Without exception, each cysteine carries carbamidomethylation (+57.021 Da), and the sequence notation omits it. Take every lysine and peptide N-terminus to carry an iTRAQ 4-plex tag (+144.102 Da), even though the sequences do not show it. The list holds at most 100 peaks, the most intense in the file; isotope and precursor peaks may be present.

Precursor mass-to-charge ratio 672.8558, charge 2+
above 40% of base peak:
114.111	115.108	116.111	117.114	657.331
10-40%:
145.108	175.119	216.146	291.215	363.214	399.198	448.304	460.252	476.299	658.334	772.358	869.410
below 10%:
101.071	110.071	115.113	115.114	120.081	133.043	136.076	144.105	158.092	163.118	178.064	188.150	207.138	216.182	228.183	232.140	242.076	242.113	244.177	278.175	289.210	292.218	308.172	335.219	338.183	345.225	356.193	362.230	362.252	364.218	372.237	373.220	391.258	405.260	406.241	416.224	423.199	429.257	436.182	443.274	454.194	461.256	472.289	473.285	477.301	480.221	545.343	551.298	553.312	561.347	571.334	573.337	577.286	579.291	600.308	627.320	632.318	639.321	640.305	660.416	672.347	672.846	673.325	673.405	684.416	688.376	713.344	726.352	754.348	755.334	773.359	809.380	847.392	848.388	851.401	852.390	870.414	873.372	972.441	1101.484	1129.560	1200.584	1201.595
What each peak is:
- y1, 175.119
- y4, 416.224
- y6, 600.308
- y7, 657.331
- y8, 772.358
- y9, 869.410
- y11, 1129.560
- b1, 216.146
- b2, 363.214
- b3, 476.299
- b5, 688.376
- y1-17, 158.092
- y4-17, 399.198
- y7-18, 639.321
- y7-17, 640.305
- y8-18, 754.348
- y8-17, 755.334
- y9-18, 851.401
- y9-17, 852.390
- a1, 188.150
- a2, 335.219
- a3, 448.304
- int GPS, 242.113
- int PN(deam)GPS, 454.194
- imm(F), 120.081
- tag ion, 145.108
- reporter, 114.111
- reporter, 115.108
- reporter, 115.113
- reporter, 115.114
- reporter, 116.111
- reporter, 117.114
- b2+i, 364.218
- b3+i, 477.301
- y7+i, 658.334
- y8+i, 773.359
- y9+i, 870.414
ID: AFLPN(deam)GPSPGSR (99%)
Molecular formula: C57[13C]3H93N16[15N]O18 | Intensity explained: 70% | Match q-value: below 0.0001 | Source protein: Putative phospholipase B-like 2 (Plbd2, Q3TCN2) | Location: 390-401 | Taxon: Mus musculus | Precursor neutral mass: 1343.697 Da | Stretches of unproven order: P7-S8, P9-S11

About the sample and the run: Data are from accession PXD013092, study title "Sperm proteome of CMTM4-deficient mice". The sample was prepared from Mus musculus. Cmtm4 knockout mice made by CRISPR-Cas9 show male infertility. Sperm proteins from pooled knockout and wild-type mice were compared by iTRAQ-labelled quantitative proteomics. Recorded for this sample: material: sperm; itraq mix: Cmtm4 knockout and wild type. Proteolysis: trypsin. Acquisition was done on Q Exactive.